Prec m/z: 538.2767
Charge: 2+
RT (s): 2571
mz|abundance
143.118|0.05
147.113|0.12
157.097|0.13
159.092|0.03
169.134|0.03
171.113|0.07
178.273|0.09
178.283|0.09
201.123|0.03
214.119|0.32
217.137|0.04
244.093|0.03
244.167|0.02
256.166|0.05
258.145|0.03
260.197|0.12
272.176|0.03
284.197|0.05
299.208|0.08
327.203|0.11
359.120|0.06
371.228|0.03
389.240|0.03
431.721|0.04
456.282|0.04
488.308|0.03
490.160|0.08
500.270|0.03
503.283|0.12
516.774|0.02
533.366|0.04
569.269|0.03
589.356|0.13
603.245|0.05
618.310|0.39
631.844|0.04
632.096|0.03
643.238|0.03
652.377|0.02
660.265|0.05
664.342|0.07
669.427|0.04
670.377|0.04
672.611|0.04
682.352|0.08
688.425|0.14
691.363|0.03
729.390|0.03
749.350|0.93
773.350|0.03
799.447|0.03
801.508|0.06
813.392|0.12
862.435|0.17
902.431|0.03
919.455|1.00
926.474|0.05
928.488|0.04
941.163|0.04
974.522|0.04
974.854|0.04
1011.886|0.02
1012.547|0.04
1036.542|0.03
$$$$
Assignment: (+43.01)-LGLMDNEIK (prob. 80%)
Measured neutral mass: 1074.539 Da
Explained peaks:
143.118 → int. GL-28
147.113 → y1
157.097 → b1
171.113 → int. GL
214.119 → b2
244.093 → int. NE
260.197 → y2
299.208 → a3
327.203 → b3
359.120 → int. DNE
371.228 → y3-18
389.240 → y3
431.721 → y7(2+)
490.160 → int. MDNE
503.283 → y4
618.310 → y5
749.350 → y6
862.435 → y7
902.431 → y8-17
919.455 → y8

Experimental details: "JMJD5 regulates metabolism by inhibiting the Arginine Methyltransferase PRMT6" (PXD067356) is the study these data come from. The study's record names Homo sapiens and Mus musculus. Conditions of this sample: genotype: JMJD5 wild type. Proteins were subjected to digestion with trypsin. Instrument: Orbitrap Fusion Lumos (fragmentation by HCD).